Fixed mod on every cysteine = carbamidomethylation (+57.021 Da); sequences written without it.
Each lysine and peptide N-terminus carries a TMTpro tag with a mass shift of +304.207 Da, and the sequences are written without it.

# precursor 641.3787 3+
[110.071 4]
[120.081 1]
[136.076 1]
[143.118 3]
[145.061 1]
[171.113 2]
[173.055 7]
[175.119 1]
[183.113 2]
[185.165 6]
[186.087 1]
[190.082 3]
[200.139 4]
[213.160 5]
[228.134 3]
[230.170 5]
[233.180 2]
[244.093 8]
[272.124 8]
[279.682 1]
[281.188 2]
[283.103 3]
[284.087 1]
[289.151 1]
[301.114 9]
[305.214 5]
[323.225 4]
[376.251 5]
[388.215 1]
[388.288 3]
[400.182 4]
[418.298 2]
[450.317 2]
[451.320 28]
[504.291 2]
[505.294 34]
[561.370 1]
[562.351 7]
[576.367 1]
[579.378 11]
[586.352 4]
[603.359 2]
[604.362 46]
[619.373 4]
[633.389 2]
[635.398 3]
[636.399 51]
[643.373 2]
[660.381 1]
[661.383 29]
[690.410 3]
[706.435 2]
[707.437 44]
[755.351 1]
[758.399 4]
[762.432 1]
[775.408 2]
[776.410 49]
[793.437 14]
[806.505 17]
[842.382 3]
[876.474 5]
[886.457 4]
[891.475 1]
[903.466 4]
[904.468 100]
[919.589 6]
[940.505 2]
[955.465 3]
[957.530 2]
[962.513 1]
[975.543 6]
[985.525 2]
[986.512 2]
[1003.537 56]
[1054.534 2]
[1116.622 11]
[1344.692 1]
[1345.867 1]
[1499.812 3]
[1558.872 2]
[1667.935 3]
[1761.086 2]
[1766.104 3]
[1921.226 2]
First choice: AEVGDQVLVAGQK
Confidence: 0.99
Elemental formula: C72[13C]14H146N18[15N]4O26
Monoisotopic mass: 1921.1130 Da
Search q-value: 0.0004
From protein: Similar to CLIP-170-related protein (Predicted) (Clip3, A6J9W1)
Species: Rattus norvegicus
Neutral mass: 1921.114 Da
Ion assignments:
904.468 → b6
1003.537 → b7
636.399 → y3
776.410 → b5
604.362 → b3
707.437 → y4
505.294 → b2
661.383 → b4
451.320 → y1
806.505 → y5
579.378 → y2
1116.622 → b8
301.114 → int(GDQ)
244.093 → int(DQ)
272.124 → int(VGD)
173.055 → int(GD)
562.351 → y2-17
975.543 → a7
919.589 → y6
185.165 → int(VL-28)
213.160 → int(VL)
376.251 → b1
876.474 → a6
305.214 → whole tag
200.139 → int(QV-28)
619.373 → y3-17
886.457 → b6-18
400.182 → int(VGDQ)
586.352 → b3-18
758.399 → b5-18
228.134 → int(QV)
690.410 → y4-17
143.118 → int(VA-28)
643.373 → b4-18
171.113 → int(VA)
985.525 → b7-18
986.512 → b7-17
633.389 → a4
576.367 → a3
145.061 → int(GD-28)
186.087 → int(GQ)
561.370 → y2-18

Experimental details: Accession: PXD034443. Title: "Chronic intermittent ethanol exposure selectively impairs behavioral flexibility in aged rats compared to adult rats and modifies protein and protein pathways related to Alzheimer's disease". Species: Rattus norvegicus. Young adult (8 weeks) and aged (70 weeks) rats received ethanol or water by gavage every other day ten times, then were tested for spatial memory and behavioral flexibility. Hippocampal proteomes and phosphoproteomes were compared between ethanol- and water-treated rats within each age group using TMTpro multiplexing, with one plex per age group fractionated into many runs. Recorded for this sample: material: hippocampus; time: young adult (8 weeks old at start); tmt mix: ethanol gavage and water gavage rats; fraction: 23. Digestion protease: trypsin. Instrument: Q Exactive HF.